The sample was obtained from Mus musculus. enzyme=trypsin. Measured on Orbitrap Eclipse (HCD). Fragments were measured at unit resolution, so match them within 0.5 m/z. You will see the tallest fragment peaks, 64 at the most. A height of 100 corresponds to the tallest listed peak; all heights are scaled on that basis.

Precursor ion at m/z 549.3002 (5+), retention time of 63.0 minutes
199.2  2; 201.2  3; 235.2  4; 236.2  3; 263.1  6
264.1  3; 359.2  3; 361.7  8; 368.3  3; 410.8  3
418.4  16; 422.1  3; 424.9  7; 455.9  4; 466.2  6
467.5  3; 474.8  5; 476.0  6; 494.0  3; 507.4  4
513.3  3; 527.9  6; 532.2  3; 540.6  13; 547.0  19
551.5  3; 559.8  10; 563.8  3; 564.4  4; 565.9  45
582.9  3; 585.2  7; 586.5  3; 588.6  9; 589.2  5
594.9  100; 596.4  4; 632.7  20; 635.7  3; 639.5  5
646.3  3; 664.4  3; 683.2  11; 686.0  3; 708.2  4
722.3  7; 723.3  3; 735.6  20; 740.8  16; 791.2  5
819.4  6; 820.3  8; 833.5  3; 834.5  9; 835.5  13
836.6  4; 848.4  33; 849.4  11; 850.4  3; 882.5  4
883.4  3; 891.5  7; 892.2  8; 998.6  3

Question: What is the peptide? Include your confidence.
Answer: AVAHSPTALISGGTDTHLVIRPLMER
P(correct): 99%
Other candidates: nothing close

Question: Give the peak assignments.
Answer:
m/z 683.2: y11(2+)
m/z 819.4: y14(2+)
m/z 547.0: y14(3+)
m/z 565.9: y15(3+)
m/z 594.9: y16(3+)
m/z 834.5: y23(3+)
m/z 466.2: b5
m/z 664.4: b7
m/z 735.6: b8
m/z 559.8: y15-H2O(3+)
m/z 740.8: b16(2+) or y12(2+)
m/z 848.4: b9 or y15(2+)

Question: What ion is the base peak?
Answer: Identity of m/z 594.9: y16(3+) - the last 16 residues (SGGTDTHLVIRPLMER), charge 3+.

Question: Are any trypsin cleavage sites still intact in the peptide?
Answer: Missed sites: 0.

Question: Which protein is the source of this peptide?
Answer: U3 small nucleolar RNA-associated protein 4 homolog (Utp4, Q8R2N2), residues 292 to 317.

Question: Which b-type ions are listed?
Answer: b5, b7 and b8.